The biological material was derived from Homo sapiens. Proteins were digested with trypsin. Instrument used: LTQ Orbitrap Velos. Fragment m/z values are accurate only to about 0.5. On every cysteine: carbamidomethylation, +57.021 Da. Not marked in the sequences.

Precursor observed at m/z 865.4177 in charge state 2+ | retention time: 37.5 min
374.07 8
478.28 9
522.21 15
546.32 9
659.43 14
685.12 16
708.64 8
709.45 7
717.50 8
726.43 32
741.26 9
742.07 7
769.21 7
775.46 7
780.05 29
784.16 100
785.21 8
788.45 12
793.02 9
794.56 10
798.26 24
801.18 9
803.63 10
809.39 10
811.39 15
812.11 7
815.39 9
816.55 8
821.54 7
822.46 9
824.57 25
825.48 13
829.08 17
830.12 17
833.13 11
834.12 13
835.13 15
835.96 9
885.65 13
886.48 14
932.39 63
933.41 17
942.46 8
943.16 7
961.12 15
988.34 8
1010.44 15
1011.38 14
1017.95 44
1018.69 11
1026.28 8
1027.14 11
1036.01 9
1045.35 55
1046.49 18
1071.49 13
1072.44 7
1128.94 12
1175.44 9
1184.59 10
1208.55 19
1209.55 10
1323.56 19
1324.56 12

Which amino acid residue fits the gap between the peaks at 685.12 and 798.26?
Gap: 113.14 | Match: leucine or isoleucine (L/I) | Residue mass: 113.08

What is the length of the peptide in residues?
The peptide is 15 residues long.

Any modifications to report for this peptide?
None.

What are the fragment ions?
374.07 (y3), 522.21 (b4), 546.32 (y5), 659.43 (y6), 685.12 (b5), 726.43 (y13^2), 784.16 (y14^2), 788.45 (y7), 798.26 (b6), 932.39 (y9), 933.41 (y9+i), 942.46 (b8), 1045.35 (y10), 1046.49 (y10+i), 1071.49 (b9), 1072.44 (b9+i), 1184.59 (b10), 1208.55 (y11), 1209.55 (y11+i), 1323.56 (y12), 1324.56 (y12+i)

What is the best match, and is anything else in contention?
1. YDKDYLSGELGDNLK (secure, 99%)

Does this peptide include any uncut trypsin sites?
After K3; 1 in total.

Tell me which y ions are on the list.
y3, y5, y6, y7, y9, y10, y11, y12, y13 and y14.

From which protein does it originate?
Fibrillin-1 (FBN1, P35555), residues 2849 to 2863.